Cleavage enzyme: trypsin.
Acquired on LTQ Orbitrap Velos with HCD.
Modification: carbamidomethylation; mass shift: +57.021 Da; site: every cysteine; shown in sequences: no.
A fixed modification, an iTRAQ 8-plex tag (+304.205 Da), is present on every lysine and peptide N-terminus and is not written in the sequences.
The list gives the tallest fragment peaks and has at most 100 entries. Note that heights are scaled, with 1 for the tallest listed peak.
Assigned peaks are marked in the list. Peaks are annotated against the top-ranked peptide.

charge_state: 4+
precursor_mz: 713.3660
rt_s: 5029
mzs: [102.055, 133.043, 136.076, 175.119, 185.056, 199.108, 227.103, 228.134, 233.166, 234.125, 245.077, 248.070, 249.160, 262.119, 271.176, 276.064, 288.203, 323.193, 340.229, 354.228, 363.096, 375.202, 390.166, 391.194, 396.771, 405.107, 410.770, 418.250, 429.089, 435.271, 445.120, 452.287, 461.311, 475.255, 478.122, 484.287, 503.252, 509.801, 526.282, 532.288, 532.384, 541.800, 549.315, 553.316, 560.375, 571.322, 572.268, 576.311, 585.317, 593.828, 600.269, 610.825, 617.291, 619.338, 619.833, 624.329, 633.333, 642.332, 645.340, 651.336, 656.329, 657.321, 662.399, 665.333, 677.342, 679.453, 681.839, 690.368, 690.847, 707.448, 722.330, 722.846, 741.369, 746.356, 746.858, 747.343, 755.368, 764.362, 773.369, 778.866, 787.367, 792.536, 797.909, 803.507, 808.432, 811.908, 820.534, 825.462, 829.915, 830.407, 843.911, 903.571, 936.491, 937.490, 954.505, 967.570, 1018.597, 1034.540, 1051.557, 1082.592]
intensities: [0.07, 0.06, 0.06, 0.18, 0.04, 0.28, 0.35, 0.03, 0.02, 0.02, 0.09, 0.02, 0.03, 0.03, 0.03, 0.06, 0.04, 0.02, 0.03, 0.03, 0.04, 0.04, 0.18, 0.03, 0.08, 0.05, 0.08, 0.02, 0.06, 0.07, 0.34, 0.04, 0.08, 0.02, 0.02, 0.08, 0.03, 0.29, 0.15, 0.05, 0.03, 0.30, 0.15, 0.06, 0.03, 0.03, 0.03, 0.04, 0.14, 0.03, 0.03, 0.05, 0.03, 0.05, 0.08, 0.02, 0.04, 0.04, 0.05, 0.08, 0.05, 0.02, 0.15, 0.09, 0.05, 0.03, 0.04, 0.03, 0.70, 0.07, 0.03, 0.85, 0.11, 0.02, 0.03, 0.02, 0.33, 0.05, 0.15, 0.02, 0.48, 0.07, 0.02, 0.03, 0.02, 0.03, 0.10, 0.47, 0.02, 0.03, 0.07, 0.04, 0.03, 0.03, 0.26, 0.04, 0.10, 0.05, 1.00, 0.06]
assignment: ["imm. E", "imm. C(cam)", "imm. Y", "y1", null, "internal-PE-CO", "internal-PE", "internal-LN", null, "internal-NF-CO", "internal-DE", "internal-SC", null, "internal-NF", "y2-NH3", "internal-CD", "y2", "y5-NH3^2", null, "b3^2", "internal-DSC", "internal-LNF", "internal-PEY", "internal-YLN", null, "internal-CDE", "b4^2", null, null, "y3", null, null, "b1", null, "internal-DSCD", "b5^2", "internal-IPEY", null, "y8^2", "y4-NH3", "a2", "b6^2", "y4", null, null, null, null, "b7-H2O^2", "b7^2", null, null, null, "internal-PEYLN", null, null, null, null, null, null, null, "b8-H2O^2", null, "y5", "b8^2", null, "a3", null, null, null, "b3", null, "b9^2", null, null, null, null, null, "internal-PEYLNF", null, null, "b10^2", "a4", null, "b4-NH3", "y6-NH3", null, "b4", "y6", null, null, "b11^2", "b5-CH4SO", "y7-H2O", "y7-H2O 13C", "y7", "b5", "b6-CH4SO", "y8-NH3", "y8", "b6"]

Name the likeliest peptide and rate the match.
- RVFIM[Oxidation]DSCDELIPEYLNFIR (confidence 99%)

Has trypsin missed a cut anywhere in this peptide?
The peptide has 1, after R1.

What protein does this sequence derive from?
Heat shock protein HSP 90-beta (Hsp90ab1, P34058, Rattus norvegicus), residues 359 to 378.